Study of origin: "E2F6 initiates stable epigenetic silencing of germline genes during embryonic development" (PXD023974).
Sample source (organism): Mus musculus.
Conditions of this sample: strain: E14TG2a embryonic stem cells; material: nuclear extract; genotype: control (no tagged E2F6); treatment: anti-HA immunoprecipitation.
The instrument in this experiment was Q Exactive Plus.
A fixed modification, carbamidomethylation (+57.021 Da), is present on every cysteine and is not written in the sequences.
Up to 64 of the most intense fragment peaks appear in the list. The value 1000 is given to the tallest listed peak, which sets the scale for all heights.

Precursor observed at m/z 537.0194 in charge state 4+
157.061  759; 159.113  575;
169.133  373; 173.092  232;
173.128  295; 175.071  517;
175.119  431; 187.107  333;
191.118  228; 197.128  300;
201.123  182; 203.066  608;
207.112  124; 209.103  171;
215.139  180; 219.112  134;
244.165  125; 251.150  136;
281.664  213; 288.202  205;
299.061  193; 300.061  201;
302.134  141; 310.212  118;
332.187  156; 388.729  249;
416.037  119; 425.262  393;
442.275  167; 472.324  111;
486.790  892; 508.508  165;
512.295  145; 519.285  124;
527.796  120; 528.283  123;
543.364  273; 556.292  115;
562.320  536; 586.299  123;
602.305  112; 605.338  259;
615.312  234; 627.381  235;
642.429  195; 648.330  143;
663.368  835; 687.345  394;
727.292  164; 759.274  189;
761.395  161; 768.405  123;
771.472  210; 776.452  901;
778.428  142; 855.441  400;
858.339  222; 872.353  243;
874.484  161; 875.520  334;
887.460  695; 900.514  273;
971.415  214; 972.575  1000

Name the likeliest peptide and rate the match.
SDVCQHAMMLPVLTHHIR (0.99)

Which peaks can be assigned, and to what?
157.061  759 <n/a>; 159.113  575 <n/a>;
169.133  373 <int. PV-CO>; 173.092  232 <n/a>;
173.128  295 <n/a>; 175.071  517 <a2>;
175.119  431 <y1>; 187.107  333 <n/a>;
191.118  228 <n/a>; 197.128  300 <int. PV>;
201.123  182 <n/a>; 203.066  608 <b2>;
207.112  124 <n/a>; 209.103  171 <int. HA>;
215.139  180 <int. LT>; 219.112  134 <n/a>;
244.165  125 <n/a>; 251.150  136 <int. HI>;
281.664  213 <y4++>; 288.202  205 <y2>;
299.061  193 <n/a>; 300.061  201 <n/a>;
302.134  141 <b3>; 310.212  118 <int. LPV>;
332.187  156 <y5++>; 388.729  249 <y6++>;
416.037  119 <n/a>; 425.262  393 <y3>;
442.275  167 <n/a>; 472.324  111 <n/a>;
486.790  892 <y8++>; 508.508  165 <n/a>;
512.295  145 <n/a>; 519.285  124 <y13+++>;
527.796  120 <n/a>; 528.283  123 <n/a>;
543.364  273 <n/a>; 556.292  115 <n/a>;
562.320  536 <y4>; 586.299  123 <n/a>;
602.305  112 <n/a>; 605.338  259 <n/a>;
615.312  234 <y15+++>; 627.381  235 <n/a>;
642.429  195 <n/a>; 648.330  143 <y16+++>;
663.368  835 <y5>; 687.345  394 <n/a>;
727.292  164 <n/a>; 759.274  189 <n/a>;
761.395  161 <n/a>; 768.405  123 <n/a>;
771.472  210 <n/a>; 776.452  901 <y6>;
778.428  142 <n/a>; 855.441  400 <n/a>;
858.339  222 <n/a>; 872.353  243 <n/a>;
874.484  161 <n/a>; 875.520  334 <y7>;
887.460  695 <n/a>; 900.514  273 <n/a>;
971.415  214 <n/a>; 972.575  1000 <y8>